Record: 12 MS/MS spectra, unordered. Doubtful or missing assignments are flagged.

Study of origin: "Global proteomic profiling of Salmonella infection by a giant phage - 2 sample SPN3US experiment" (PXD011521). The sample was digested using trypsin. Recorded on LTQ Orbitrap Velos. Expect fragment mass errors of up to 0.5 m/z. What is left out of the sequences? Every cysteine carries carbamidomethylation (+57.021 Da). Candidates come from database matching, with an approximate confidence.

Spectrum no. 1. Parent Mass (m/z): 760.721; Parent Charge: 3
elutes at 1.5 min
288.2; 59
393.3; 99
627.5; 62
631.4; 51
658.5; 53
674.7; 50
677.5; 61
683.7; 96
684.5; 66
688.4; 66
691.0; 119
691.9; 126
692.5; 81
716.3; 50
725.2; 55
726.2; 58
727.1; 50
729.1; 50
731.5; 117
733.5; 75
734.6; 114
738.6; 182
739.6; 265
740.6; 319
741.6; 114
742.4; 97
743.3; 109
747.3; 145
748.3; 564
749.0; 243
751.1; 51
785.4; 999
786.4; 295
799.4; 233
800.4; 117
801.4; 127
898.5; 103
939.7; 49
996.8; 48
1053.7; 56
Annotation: -
Candidate peptides: no peptide assigned
Precursor neutral mass: 2279.141 Da

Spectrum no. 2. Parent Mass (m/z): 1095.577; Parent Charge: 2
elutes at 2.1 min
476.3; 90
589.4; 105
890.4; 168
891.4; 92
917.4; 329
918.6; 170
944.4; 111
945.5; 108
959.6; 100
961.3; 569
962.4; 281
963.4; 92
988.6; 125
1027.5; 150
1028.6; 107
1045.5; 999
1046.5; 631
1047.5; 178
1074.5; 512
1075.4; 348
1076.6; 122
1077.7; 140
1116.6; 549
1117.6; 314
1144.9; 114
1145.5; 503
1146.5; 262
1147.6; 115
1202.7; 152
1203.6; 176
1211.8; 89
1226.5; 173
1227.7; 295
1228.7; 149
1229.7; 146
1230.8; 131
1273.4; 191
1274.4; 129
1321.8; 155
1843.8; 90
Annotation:
ion	m/z
y4	476.3
y5 +L	589.4
y8 +NTL	917.4
y9 +A	988.6
y10 +G	1045.5
y11 +A	1116.6
y12 +I	1229.7
b7	890.4
b8 +A	961.3
b9 +I	1074.5
b10 +A	1145.5
b11 +G	1202.7
b17	1843.8
y10-H2O	1027.5
y18++ or b8-NH3	944.4
b7 isotope	891.4
y8 isotope	918.6
b8 isotope	962.4
y10-H2O isotope	1028.6
y10 isotope	1046.5
b9 isotope	1075.4
y11 isotope	1117.6
b10 isotope	1146.5
y12 isotope	1230.8
Candidate peptides:
- (+42.01)-LFDTELEAIAGANTLLESIK (probable)
Calculated monoisotopic mass: 2189.1467 Da
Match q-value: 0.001
Precursor neutral mass: 2189.139 Da

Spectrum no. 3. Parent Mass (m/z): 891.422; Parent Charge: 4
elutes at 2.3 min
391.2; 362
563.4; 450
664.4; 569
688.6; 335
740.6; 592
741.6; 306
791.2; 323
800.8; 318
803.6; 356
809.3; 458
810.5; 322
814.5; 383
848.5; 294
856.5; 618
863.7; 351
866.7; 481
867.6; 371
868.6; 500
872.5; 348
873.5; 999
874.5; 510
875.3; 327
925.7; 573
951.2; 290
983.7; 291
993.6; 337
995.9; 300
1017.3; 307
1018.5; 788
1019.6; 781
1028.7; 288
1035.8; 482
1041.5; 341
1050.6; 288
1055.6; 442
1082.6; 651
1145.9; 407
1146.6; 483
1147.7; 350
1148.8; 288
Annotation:
ion	m/z
y8	814.5
y10 +GF	1018.5
y11 +Q	1146.6
y17++	925.7
y20++ +GQ(+0.98)Q	1082.6
b8	809.3
b17++	856.5
y11 isotope	1147.7
Candidate peptides:
- SSATAEDM(+15.99)PDASFAGQ(+0.98)QETFLNVQGFDAVLVAVK picked at isotope +2 (unlikely)
- SSATAEDM(+15.99)PDASFAGQQ(+0.98)ETFLNVQGFDAVLVAVK picked at isotope +2 (unlikely)
- SSATAEDM(+15.99)PDASFAGQQETFLN(+0.98)VQGFDAVLVAVK picked at isotope +2 (unlikely)
Precursor neutral mass: 3561.659 Da (M+2 peak)

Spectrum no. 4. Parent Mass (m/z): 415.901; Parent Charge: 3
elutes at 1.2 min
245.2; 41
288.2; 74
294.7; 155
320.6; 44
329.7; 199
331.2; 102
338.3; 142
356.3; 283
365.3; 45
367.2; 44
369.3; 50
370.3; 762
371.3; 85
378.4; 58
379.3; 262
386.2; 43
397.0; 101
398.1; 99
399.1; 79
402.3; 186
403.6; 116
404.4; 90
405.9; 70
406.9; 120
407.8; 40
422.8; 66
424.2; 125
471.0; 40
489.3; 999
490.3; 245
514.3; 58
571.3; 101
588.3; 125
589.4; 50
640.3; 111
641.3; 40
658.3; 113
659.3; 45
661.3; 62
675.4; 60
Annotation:
ion	m/z
y2 +LR	288.2
y3 +N	402.3
y4 +S	489.3
y4++	245.2
y5 +V	588.3
y5++	294.7
y6 +S	675.4
y6++	338.3
b4	367.2
b5 +G	424.2
b6 +F	571.3
b7 +S	658.3
b8++ +V	379.3
b9++ +S	422.8
b7-H2O	640.3
b8-H2O++	370.3
y4 isotope	490.3
y5 isotope	589.4
b7-H2O isotope	641.3
b7 isotope	659.3
Candidate peptides:
- (+26.02)-AGLVGFSVSNLR (probable)
Calculated monoisotopic mass: 1244.6877 Da
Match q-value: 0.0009
Precursor neutral mass: 1244.681 Da

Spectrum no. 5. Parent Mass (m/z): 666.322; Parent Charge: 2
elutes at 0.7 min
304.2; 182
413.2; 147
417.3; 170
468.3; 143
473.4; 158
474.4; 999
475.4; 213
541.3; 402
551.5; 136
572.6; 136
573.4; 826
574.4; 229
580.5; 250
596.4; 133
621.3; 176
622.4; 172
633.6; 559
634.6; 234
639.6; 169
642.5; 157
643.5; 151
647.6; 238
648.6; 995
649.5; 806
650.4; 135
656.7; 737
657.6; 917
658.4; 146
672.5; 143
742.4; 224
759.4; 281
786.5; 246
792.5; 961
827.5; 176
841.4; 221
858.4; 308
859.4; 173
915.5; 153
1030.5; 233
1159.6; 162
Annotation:
ion	m/z
y2 +Q(+0.98)R	304.2
y3 +L	417.3
y4 +G	474.4
y5 +V	573.4
y6 +V	672.5
y7 +N	786.5
y8 +E	915.5
y9 +D	1030.5
y10 +E	1159.6
y10++	580.5
b7	759.4
b8 +V	858.4
b7-NH3	742.4
b8-NH3	841.4
precursor-H2O++	657.6
y4 isotope	475.4
y5 isotope	574.4
b8 isotope	859.4
Candidate peptides:
- TAEDENVVGLQ(+0.98)R (confident)
Calculated monoisotopic mass: 1330.6365 Da
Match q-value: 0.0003
Precursor neutral mass: 1330.629 Da

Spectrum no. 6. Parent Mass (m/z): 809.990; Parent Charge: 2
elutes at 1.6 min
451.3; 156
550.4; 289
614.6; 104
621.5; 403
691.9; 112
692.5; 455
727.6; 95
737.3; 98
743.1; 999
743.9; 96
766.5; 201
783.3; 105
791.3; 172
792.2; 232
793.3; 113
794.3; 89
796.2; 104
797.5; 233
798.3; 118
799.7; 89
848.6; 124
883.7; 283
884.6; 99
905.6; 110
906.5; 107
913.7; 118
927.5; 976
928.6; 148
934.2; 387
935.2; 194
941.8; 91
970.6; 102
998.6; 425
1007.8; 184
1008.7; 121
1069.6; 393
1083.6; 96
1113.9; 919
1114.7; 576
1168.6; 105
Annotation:
ion	m/z
y9	927.5
y10 +A	998.6
y11 +A	1069.6
y12 +V	1168.6
b4	451.3
b5 +V	550.4
b6 +A	621.5
b7 +A	692.5
y9 isotope	928.6
Candidate peptides:
- (+26.02)-VLVLVAAPEGIAALEK (unlikely)
Precursor neutral mass: 1617.965 Da

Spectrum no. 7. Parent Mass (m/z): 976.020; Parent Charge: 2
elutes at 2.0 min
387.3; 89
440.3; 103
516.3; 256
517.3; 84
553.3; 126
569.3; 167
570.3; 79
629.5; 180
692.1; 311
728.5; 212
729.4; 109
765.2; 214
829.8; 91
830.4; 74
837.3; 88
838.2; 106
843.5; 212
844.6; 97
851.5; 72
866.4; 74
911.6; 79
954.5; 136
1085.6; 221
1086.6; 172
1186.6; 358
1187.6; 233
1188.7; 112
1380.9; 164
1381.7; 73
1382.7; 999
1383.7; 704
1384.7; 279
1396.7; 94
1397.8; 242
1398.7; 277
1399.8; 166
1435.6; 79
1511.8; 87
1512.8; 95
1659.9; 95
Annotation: -
Candidate peptides: unassigned
Precursor neutral mass: 1950.025 Da

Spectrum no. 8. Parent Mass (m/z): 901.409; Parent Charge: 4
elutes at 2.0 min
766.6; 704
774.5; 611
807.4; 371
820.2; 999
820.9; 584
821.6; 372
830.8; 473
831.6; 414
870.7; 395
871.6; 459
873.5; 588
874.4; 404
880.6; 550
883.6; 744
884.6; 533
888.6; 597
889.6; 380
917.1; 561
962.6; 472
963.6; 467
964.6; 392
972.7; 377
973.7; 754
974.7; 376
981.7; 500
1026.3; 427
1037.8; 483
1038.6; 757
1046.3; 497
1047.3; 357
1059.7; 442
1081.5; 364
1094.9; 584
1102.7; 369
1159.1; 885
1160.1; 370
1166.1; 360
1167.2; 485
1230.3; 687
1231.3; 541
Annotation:
ion	m/z
y15++	888.6
y16++ +G	917.1
y17++ +E	981.7
y18++ +E	1046.3
y19++ +I	1102.7
y20++ +E	1167.2
b7	807.4
Candidate peptides:
- VTNLTDYGCFVEIEEGVEGLVHVSEM(+15.99)DW(+15.99)TNK (unlikely)
- VTNLTDYGCFVEIEEGVEGLVH(+15.99)VSEM(+15.99)DWTNK (unlikely)
Positional isomers that this scan does not fully resolve.
Precursor neutral mass: 3601.607 Da

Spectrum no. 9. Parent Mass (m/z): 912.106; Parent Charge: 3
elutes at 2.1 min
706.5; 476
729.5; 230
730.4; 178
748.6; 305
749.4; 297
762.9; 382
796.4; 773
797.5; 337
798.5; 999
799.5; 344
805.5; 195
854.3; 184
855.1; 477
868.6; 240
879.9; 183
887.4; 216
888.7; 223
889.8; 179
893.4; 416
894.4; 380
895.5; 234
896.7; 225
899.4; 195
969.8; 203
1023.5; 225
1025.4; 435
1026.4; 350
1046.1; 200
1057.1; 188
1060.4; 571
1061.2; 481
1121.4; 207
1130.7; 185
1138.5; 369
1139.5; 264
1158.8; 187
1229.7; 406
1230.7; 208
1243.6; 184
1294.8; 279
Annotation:
ion	m/z
y6	796.4
y17++	1025.4
b12++	706.5
b13++ +I	762.9
b14++ +A	798.5
b15++ +L	855.1
b22++	1294.8
y19-H2O++	1130.7
y6 isotope	797.5
Candidate peptides:
- DDLLEVAM(+15.99)ELEHIALN(+0.98)DPYFIEK (possible)
- DDLLEVAMELEH(+15.99)IALN(+0.98)DPYFIEK (unlikely)
- DDLLEVAM(+15.99)ELEHIALNDPYFIEK picked at isotope +1 (unlikely)
Precursor neutral mass: 2733.296 Da

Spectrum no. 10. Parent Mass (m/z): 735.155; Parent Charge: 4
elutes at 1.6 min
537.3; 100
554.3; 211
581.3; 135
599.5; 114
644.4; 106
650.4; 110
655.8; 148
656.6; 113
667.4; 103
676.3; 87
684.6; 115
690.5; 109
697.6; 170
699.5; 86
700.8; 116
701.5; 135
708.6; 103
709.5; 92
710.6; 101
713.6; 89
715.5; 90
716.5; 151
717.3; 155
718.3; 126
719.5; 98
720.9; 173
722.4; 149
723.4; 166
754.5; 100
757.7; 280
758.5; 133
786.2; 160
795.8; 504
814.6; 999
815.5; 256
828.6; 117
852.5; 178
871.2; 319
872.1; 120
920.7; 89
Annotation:
ion	m/z
y6	676.3
y16++	786.2
y17++ +G	814.6
y18++ +L	871.2
y19++ +V	920.7
y25+++	795.8
b6	554.3
b7 +I	667.4
b8 +S	754.5
Candidate peptides:
- GNLVAVISN(+0.98)GTAVLGLGNIGALAGKPVM(+15.99)EGK (possible)
- GNLVAVISN(+0.98)GTAVLGLGNIGALAGKP(+15.99)VMEGK (unlikely)
Positional isomers that this scan does not fully resolve.
Precursor neutral mass: 2936.591 Da

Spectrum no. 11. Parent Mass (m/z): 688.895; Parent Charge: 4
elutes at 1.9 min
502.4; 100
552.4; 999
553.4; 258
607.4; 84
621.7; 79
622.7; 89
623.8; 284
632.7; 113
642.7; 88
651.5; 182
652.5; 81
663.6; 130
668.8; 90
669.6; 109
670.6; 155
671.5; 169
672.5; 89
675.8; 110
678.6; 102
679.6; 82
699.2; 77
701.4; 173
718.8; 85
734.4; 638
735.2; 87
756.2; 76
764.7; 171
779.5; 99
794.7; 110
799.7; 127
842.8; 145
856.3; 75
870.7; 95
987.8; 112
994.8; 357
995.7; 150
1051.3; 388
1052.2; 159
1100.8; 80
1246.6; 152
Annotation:
ion	m/z
y5	552.4
y6 +V	651.5
y13++	756.2
y14++ +S	799.7
y15++ +L	856.3
y23+++	842.8
b6	671.5
b12++	621.7
b14++ +LI	734.4
b18++	994.8
b19++ +L	1051.3
b20++ +V	1100.8
y7 or y21+++	764.7
y5 isotope	553.4
y6 isotope	652.5
b6 isotope	672.5
Candidate peptides:
- LIAYPIAVEALSLIYNKDLVPNPPK picked at isotope +1 (probable)
Calculated monoisotopic mass: 2750.5622 Da
Precursor neutral mass: 2751.551 Da (M+1 peak)

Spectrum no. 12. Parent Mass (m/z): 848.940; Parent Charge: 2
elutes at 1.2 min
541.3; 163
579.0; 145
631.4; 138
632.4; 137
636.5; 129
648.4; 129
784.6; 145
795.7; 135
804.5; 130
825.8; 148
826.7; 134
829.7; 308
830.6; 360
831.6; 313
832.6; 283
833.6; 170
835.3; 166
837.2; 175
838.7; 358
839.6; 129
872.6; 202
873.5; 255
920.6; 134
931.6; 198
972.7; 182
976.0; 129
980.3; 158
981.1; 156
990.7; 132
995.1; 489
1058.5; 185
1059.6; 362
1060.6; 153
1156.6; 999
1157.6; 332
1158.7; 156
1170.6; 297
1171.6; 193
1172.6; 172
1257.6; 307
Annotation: -
Candidate peptides: unidentified
Precursor neutral mass: 1695.865 Da